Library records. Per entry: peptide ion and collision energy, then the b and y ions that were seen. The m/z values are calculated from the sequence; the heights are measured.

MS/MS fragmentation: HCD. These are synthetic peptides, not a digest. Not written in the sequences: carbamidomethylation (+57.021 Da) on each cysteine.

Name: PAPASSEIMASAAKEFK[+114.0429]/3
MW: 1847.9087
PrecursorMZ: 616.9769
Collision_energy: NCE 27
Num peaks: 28
131.081 20 y1^2+
169.097 519 b2
261.156 639 y1
266.150 30 b3
337.187 80 b4
404.222 50 y6^2+
408.224 220 y2
424.219 60 b5
447.738 160 y7^2+
483.256 150 y8^2+
511.251 60 b6
537.267 50 y3
548.776 120 y9^2+
640.294 759 b7
665.362 270 y4
721.353 70 b15^2+
736.399 609 y5
753.378 999 b8
792.390 70 y14^2+
807.436 430 y6
840.917 959 y15^2+
876.435 190 y16^2+
884.418 270 b9
894.468 849 y7
955.455 120 b10
965.505 719 y8
1096.546 290 y9
1209.630 60 y10

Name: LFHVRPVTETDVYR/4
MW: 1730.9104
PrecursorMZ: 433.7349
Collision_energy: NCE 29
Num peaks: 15
175.119 200 y1
219.129 30 y3^2+
261.160 70 b2
338.182 999 y2
398.219 180 b3
425.258 120 b7^2+
437.251 450 y3
475.782 120 b8^2+
540.303 240 b9^2+
552.278 270 y4
590.827 20 b10^2+
648.341 210 b11^2+
653.388 20 b5
849.509 30 b7
1079.600 20 b9

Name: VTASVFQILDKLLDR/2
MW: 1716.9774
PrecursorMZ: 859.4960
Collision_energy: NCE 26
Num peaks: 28
175.119 350 y1
201.123 50 b2
290.146 110 y2
359.193 180 b4
403.230 140 y3
458.261 140 b5
516.314 140 y4
557.335 30 y9^2+
630.869 260 y10^2+
644.409 989 y5
680.403 180 y11^2+
723.919 509 y12^2+
733.388 140 b7
759.436 999 y6
809.962 410 y14^2+
846.472 160 b8
872.520 619 y7
959.556 40 b9
985.604 410 y8
1074.583 370 b10
1113.663 519 y9
1260.731 909 y10
1315.762 120 b12
1359.799 60 y11
1428.846 40 b13
1446.832 60 y12
1517.869 110 y13
1543.873 180 b14

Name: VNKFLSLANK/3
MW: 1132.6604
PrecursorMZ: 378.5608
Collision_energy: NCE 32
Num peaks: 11
147.113 579 y1
214.119 90 b2
261.156 899 y2
332.193 999 y3
342.214 120 b3
445.277 340 y4
460.782 60 y8^2+
489.282 320 b4
532.309 759 y5
645.393 370 y6
792.461 470 y7